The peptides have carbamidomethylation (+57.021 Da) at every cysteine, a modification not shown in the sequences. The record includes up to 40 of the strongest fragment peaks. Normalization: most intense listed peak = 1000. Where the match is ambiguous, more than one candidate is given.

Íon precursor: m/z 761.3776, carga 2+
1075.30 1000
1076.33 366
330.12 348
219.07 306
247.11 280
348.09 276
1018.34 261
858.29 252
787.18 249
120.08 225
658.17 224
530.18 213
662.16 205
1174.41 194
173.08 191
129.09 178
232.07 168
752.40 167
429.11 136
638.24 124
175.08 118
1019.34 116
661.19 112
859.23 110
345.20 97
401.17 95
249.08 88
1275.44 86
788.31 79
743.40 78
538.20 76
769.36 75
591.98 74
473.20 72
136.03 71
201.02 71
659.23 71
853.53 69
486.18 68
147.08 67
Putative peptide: VFTVGCAEQGQLGR
Match confidence: high, 99%
Elemental formula: C64H104N20O21S
Theoretical neutral mass: 1520.7406 Da
Precursor mass error: +0.1 ppm
Matched intensity: 82%
Cleavages seen: 12 of 13
Source protein: Regulator of chromosome condensation (Rcc1, P25171)
Position in protein: 199-212
Protein's organism: Drosophila melanogaster
Observed mass: 1520.741 Da
Order not shown by the fragments: V1-F2
Annotated peaks:
1075.30 → y10
1076.33 → y10 M+1
330.12 → b3-H2O
219.07 → a2
247.11 → b2
348.09 → b3
1018.34 → y9
858.29 → y8
787.18 → y7
120.08 → immonium F
658.17 → y6
530.18 → y5
1174.41 → y11
232.07 → y2
752.40 → precursor-H2O^2+
429.11 → b4-H2O
638.24 → y12^2+
175.08 → y1
1019.34 → y9 M+1
859.23 → y8 M+1
345.20 → y3
1275.44 → y12
788.31 → y7 M+1
538.20 → y10^2+
769.36 → y7-H2O
473.20 → y4
659.23 → y6 M+1
486.18 → b5-H2O

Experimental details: Species in the dataset: Drosophila melanogaster and Homo sapiens. Experimental condition: strain: S2. Protein digestion was performed with trypsin. These spectra were measured on Orbitrap Fusion. Expect fragment mass errors of up to 0.5 m/z.